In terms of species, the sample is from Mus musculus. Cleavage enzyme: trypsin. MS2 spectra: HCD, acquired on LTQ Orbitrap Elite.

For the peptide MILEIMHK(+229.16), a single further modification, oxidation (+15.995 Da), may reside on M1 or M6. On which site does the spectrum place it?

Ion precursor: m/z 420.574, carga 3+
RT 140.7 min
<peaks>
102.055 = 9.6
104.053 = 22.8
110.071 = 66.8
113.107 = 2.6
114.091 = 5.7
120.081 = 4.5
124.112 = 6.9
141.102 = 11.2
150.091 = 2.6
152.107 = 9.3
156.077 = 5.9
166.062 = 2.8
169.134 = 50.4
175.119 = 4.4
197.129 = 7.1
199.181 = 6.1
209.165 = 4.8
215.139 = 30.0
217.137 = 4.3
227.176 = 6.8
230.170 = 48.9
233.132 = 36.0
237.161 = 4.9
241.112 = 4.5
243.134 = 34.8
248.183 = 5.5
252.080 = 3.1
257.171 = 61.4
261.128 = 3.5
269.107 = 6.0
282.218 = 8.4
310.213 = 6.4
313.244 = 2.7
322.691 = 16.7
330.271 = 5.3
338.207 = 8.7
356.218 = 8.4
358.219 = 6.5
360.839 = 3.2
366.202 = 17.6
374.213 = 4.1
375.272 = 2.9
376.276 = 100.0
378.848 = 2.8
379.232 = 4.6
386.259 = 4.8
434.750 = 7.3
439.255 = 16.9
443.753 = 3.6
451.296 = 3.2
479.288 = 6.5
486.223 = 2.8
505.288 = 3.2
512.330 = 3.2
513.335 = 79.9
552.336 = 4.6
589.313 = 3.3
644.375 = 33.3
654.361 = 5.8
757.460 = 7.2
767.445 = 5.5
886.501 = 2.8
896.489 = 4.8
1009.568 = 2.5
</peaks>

Site = M1; peptide = M(+15.99)ILEIMHK(+229.16). M1 accounts for y3++ at 322.691, y3 at 644.375 and y4 at 757.460, which M6 cannot do.

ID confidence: confident
Fragment assignments: 102.055 = imm. E, 104.053 = imm. M, 110.071 = imm. H, 197.129 = b2-CH4SO, 199.181 = internal IL-CO, 215.139 = internal LE-CO, 227.176 = internal IL, 230.170 = intact tag, 233.132 = a2, 241.112 = internal MH-CO, 243.134 = internal LE, 257.171 = y2++, 261.128 = b2, 269.107 = internal MH, 310.213 = b3-CH4SO, 322.691 = y3++, 338.207 = internal ILE-H2O, 356.218 = internal ILE, 374.213 = b3, 376.276 = y1, 379.232 = y4++, 434.750 = y5-H2O++, 439.255 = b4-CH4SO, 443.753 = y5++, 513.335 = y2, 552.336 = b5-CH4SO, 644.375 = y3, 757.460 = y4, 886.501 = y5